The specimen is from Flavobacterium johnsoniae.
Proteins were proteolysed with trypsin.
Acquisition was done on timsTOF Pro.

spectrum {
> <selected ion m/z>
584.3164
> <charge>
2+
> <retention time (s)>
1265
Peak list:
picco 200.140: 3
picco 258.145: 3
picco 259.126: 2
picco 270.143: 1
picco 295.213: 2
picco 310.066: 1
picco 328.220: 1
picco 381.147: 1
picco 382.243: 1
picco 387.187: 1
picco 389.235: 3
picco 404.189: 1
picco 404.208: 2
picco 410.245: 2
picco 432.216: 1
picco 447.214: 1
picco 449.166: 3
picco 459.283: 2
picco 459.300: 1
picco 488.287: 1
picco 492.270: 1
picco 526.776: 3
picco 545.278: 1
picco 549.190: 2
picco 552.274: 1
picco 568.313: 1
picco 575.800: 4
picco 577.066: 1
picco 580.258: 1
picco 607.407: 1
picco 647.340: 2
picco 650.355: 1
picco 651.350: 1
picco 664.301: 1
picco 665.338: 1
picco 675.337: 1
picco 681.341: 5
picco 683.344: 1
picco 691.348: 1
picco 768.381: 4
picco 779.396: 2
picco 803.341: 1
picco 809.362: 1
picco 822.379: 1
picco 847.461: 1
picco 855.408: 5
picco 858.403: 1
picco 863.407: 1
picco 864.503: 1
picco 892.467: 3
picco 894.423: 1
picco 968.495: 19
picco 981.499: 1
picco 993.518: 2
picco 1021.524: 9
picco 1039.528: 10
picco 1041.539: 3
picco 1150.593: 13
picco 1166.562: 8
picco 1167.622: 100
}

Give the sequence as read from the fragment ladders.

For precursor m/z 584.3164 and charge 2+: neutral mass 1166.618 Da.

y ions: C-terminus first, starting mass water plus a proton (19.018):
y? 389.235: +370.217 = an unassigned stretch
y? 681.341: +292.106 = a gap, perhaps E + Y
y? 768.381: +87.040 = S
y? 855.408: +87.027 = S
y? 968.495: +113.087 = L/I
y? 1039.528: +71.033 = A
Remainder from the last y ion to MH+: 128.10 = K

From a start of one proton (1.007), the b ions read from the N-terminal end:
b2 200.140: +199.133 = a gap, perhaps A + K
b? 650.355: +450.215 = an unassigned stretch
b? 779.396: +129.041 = E
b? 892.467: +113.071 = L/I
b? 1021.524: +129.057 = E
What is left from the last b ion to MH+ less water: 128.09 = K

Given the precursor mass, the b ion at 650.355 and the y ion at 681.341 break bonds that are 163.06 apart: Y

KALSSYELEK is the matched peptide, and its calculated mass is 1166.618 Da. The steps do not tell L from I, so the letters chosen there are not shown by the ladders.

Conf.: 99%
Marked peaks: b2 = 200.140 | y2-18 = 258.145 | y2-17 = 259.126 | b3-18 = 295.213 | b4-18 = 382.243 | y3 = 389.235 | p-17^2+ = 575.800 | b6 = 650.355 | y5 = 681.341 | y6 = 768.381 | b7 = 779.396 | y7 = 855.408 | b8 = 892.467 | y8 = 968.495 | b9 = 1021.524 | y9 = 1039.528 | p = 1167.622